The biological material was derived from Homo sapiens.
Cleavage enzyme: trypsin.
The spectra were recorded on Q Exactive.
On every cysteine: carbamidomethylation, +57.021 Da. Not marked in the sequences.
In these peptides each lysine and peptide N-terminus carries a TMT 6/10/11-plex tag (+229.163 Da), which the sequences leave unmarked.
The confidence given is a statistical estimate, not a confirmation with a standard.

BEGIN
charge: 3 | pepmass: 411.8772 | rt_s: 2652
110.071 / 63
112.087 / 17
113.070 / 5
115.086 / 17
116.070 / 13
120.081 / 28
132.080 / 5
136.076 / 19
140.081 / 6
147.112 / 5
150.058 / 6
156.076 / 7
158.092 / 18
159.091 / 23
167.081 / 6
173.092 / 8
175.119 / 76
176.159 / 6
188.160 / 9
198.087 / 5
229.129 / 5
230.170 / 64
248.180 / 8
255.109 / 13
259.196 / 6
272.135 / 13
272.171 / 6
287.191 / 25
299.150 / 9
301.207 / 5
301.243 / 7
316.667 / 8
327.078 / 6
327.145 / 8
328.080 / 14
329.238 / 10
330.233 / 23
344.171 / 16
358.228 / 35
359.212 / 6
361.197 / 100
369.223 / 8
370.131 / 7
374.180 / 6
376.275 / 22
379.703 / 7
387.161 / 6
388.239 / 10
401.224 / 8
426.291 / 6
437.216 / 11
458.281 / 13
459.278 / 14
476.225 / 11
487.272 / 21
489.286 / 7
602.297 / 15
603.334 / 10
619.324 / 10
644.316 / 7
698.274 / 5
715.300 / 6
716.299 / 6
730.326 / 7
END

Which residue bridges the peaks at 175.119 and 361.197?
Peak-to-peak difference 186.078; matches tryptophan (W), residue mass 186.079.

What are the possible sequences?
GAEDRDWR, almost certain, 99%

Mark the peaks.
175.119 y1, 361.197 y2, 476.225 y3, 316.667 y4++, 374.180 y5++, 287.191 b1, 358.228 b2, 487.272 b3, 602.297 b4, 379.703 b5++, 437.216 b6++, 158.092 y1-NH3, 344.171 y2-NH3, 730.326 y5-NH3, 259.196 a1, 330.233 a2, 459.278 a3, 272.135 int(DR), 387.161 int(DRD), 112.087 Imm-R-NH3, 159.091 Imm-W, 230.170 whole tag